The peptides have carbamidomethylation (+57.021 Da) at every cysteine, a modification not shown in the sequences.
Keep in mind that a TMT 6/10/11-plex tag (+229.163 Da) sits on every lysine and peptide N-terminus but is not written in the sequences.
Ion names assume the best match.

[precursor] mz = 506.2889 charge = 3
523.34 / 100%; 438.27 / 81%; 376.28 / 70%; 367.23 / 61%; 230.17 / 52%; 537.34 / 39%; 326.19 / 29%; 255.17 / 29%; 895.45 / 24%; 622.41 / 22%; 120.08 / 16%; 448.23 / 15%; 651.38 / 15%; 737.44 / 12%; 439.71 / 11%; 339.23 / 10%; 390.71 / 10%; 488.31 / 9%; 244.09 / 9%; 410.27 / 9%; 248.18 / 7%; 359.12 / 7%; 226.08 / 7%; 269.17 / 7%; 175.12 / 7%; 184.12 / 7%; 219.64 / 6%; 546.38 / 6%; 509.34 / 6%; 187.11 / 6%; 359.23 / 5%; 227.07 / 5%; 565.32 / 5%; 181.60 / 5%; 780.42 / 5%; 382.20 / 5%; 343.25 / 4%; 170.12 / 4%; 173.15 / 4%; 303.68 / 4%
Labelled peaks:
mz,ion
376.28,y1 +K
523.34,y2 +F
622.41,y3 +V
737.44,y4 +D
367.23,b1 +H
184.12,b1^2+
438.27,b2 +A
219.64,b2^2+
537.34,b3 +V
269.17,b3^2+
651.38,b4 +N
326.19,b4^2+
780.42,b5 +E
390.71,b5^2+
895.45,b6 +D
448.23,b6^2+
382.20,b5-NH3^2+
439.71,b6-NH3^2+
339.23,a1
410.27,a2
509.34,a3
226.08,NE-H2O internal
244.09,NE internal
359.12,NED internal
120.08,imm(F)
230.17,cleaved tag
Suggested sequence: HAVNEDVFK
Confidence: 0.99
PTMs: only the fixed ones
Precursor error: -0.2 ppm
Cleavages seen: 8 of 8
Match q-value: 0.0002
Organism: Rattus norvegicus
Precursor neutral mass: 1515.845 Da
Order not shown by the fragments: none

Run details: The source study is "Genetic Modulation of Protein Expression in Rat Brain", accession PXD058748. This sample is of Rattus norvegicus origin. Sample details: material: whole brain. Cleavage enzyme: trypsin. These are HCD spectra acquired on Orbitrap Fusion.